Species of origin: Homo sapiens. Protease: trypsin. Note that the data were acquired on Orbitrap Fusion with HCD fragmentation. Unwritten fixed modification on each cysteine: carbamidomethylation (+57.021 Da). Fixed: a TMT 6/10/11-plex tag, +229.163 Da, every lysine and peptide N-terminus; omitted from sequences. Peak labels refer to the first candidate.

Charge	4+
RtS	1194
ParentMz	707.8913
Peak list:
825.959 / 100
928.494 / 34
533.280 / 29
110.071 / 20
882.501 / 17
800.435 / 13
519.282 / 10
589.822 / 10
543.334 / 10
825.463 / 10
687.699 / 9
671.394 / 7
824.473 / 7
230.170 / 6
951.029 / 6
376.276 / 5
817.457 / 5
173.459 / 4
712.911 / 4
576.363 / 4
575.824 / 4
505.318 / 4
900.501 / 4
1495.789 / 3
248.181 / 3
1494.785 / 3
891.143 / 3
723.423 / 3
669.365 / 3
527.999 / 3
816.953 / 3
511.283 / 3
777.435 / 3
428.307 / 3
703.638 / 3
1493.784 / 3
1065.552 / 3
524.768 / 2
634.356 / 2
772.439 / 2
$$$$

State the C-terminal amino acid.
The residue is lysine (K).

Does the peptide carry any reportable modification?
No, there is none to report.

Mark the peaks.
y1 376.276
y2 505.318
y4 723.423
y5 824.473
y8(2+) 712.911
y9(2+) 777.435
y10(2+) 825.959
y11(2+) 882.501
y12(2+) 951.029
y12(3+) 634.356
b2 428.307
b3 543.334
b4 671.394
b5 800.435
b6 928.494
b7 1065.552
b7(2+) 533.280
b8(2+) 589.822
y10-18(2+) 816.953
b7-17(2+) 524.768
a5 772.439
a6 900.501
p-17(4+) 703.638
Imm-H 110.071
cleaved tag 230.170
y10-18(2+) isotope 817.457

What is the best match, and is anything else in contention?
VVDQEQHLPEKQDTFAEK (0.99)